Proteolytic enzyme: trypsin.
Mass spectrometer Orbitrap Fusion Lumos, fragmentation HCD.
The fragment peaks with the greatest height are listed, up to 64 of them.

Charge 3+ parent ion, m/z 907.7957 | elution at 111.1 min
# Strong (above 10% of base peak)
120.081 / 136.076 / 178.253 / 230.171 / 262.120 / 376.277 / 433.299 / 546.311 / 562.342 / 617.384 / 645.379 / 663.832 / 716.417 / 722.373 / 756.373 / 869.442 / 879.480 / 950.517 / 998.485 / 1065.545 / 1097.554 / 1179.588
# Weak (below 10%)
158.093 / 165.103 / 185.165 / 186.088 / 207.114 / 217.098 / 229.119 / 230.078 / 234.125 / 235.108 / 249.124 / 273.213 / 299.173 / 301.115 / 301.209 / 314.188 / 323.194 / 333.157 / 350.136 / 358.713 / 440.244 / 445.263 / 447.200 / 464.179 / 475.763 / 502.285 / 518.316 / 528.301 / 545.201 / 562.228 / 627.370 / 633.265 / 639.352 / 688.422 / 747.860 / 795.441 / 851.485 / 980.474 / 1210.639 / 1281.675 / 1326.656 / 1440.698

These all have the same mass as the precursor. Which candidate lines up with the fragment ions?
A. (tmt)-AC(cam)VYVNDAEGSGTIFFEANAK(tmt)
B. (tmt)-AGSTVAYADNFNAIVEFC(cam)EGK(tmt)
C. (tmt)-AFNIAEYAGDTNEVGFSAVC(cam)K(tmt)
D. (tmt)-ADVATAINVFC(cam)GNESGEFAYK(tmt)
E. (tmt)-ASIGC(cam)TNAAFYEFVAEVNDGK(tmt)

B, (tmt)-AGSTVAYADNFNAIVEFC(cam)EGK(tmt). b and y ions matched: 2 for A, 20 for B, 2 for C, 2 for D and 3 for E.

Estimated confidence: confident
Peak assignments: 716.417 -> b6, 645.379 -> b5, 879.480 -> b7, 433.299 -> y2, 1097.554 -> y7, 136.076 -> imm Y, 1065.545 -> b9, 546.311 -> b4, 998.485 -> y6, 230.171 -> intact tag, 722.373 -> y4, 869.442 -> y5, 120.081 -> imm F, 562.342 -> y3, 950.517 -> b8, 1179.588 -> b10, 376.277 -> y1, 617.384 -> a5, 262.120 -> internal NF, 851.485 -> a7, 445.263 -> b3, 1210.639 -> y8, 688.422 -> a6, 230.078 -> internal DN, 528.301 -> b4-H2O, 235.108 -> internal AY, 186.088 -> internal NA, 333.157 -> internal FNA, 980.474 -> y6-H2O, 207.114 -> internal AY-CO, 301.115 -> internal ADN, 518.316 -> a4, 350.136 -> internal YAD, 234.125 -> internal NF-CO, 627.370 -> b5-H2O, 229.119 -> internal VE, 1326.656 -> b11, 1440.698 -> b12, 464.179 -> internal YADN, 301.209 -> b1, 447.200 -> internal NFNA, 299.173 -> internal NAI, 158.093 -> internal NA-CO, 1281.675 -> y9, 273.213 -> a1